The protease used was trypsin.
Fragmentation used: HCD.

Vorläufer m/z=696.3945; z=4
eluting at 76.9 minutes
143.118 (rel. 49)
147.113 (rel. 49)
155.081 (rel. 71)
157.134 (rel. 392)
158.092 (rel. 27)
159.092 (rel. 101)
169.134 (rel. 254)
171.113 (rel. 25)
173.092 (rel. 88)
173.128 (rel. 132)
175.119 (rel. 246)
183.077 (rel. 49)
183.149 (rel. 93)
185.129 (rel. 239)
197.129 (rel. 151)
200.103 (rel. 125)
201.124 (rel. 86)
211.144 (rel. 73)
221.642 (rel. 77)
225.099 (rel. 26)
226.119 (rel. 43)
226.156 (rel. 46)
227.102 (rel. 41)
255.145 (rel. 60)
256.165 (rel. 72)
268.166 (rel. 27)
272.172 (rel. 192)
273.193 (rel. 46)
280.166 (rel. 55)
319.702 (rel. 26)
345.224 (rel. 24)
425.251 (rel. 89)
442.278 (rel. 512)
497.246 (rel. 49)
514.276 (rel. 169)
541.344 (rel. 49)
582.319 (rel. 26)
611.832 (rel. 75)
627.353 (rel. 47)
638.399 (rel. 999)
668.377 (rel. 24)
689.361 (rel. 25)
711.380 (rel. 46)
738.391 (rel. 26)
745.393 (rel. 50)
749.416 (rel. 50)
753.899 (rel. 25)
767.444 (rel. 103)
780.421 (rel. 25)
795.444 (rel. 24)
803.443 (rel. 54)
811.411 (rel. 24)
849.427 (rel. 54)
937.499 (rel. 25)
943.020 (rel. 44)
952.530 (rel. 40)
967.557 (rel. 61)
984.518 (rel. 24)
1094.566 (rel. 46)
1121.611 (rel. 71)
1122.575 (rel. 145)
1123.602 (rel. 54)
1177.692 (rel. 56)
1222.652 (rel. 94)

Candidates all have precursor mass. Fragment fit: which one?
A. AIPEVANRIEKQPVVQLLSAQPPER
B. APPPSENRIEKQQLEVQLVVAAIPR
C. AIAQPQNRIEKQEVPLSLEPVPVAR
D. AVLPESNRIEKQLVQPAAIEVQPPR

Pick C, AIAQPQNRIEKQEVPLSLEPVPVAR. Matching the b and y ions to the spectrum gives 2 for A, 5 for B, 15 for C and 4 for D.

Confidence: 0.99
Assigned peaks: 143.118 [internal VA-CO], 157.134 [a2+], 158.092 [y1-NH3+], 169.134 [internal VP-CO], 171.113 [internal VA], 173.128 [internal LS-CO], 175.119 [y1+], 183.149 [internal PL-CO], 185.129 [b2+], 197.129 [internal VP], 200.103 [internal AQ], 201.124 [internal LS], 211.144 [internal PL], 221.642 [y4++], 226.119 [internal QP], 227.102 [internal EP], 256.165 [b3+], 268.166 [internal PVA], 319.702 [y6++], 345.224 [y3+], 425.251 [y4-NH3+], 442.278 [y4+], 541.344 [y5+], 638.399 [y6+], 738.391 [internal PQNRIE], 745.393 [b13-NH3++], 753.899 [b13++], 767.444 [y7+], 803.443 [b14++], 943.020 [b17-H2O++], 967.557 [y9+], 1121.611 [b10+], 1177.692 [y11+]